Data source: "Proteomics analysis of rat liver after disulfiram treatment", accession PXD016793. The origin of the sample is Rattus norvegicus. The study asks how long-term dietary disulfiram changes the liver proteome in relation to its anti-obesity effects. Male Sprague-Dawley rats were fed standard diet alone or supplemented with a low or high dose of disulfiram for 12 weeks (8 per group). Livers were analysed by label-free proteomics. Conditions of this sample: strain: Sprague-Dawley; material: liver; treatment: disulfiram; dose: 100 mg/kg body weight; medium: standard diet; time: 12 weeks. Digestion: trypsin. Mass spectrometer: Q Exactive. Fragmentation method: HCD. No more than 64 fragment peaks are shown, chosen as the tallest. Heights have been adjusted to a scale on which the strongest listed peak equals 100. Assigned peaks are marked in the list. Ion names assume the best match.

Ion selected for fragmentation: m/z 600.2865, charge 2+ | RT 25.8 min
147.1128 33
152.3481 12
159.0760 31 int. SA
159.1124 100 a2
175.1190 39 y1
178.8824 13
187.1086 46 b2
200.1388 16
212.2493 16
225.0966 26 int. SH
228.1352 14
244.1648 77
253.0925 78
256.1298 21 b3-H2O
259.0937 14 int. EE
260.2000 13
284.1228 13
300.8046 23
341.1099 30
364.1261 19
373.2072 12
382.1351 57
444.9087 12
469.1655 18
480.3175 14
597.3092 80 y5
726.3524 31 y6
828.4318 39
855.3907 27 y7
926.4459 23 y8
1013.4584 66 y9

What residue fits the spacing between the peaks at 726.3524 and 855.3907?
The gap equals 129.0383 and corresponds to glutamate (E), which has a residue mass of 129.0426.

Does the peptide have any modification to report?
No modifications to list.

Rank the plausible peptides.
SVSAEEPTSHR
P(correct): 99%